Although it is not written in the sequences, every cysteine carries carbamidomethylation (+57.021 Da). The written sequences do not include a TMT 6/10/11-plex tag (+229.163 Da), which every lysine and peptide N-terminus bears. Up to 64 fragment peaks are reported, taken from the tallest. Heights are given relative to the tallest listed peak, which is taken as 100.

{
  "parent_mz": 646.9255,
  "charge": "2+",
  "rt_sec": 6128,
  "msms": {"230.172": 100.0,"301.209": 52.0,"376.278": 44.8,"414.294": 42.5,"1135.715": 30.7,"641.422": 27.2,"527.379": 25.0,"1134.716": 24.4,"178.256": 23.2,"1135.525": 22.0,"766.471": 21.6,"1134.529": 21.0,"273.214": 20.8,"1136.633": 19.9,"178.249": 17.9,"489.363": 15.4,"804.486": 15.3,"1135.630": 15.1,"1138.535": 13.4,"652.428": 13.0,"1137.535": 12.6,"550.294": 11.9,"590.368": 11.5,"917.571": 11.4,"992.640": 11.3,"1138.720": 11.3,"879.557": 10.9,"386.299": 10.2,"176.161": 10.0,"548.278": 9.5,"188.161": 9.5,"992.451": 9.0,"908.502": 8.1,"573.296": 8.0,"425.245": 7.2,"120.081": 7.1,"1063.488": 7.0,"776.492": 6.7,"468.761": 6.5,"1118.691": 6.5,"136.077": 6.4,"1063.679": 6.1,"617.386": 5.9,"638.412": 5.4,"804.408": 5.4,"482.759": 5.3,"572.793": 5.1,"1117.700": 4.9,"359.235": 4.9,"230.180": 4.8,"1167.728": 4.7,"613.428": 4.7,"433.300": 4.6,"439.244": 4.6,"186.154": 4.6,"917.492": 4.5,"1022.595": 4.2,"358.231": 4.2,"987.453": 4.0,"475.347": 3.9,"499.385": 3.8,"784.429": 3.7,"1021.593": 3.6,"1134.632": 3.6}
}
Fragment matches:
| m/z | ion |
|---|---|
| 376.28 | y1 |
| 489.36 | y2 |
| 652.43 | y3 |
| 766.47 | y4 |
| 879.56 | y5 |
| 992.64 | y6 |
| 301.21 | b1 |
| 414.29 | b2 |
| 527.38 | b3 |
| 641.42 | b4 |
| 804.49 | b5 |
| 917.57 | b6 |
| 273.21 | a1 |
| 386.30 | a2 |
| 499.39 | a3 |
| 613.43 | a4 |
| 776.49 | a5 |
| 638.41 | prec-NH3++ |
| 136.08 | imm. Y |
| 230.17 | intact tag |
Matches: {"ALLNYLK": "99%"}
Molecular formula: C56[13C]8H107N11[15N]2O14
Precursor error: +7.3 ppm
Bond coverage: 6 of 6
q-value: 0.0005
From protein: Small ribosomal subunit protein uS15 (rpsO, Q24UJ1)
Protein positions: 64-70

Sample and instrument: Sample origin: Desulfitobacterium hafniense DCB-2. Experimental condition: strain: DCB-2; material: cells; extract: OFF-Gel peptide fraction; fraction: 12. Enzymatic digestion was performed using trypsin. The measurements used Orbitrap Fusion Lumos as the mass spectrometer and HCD for fragmentation.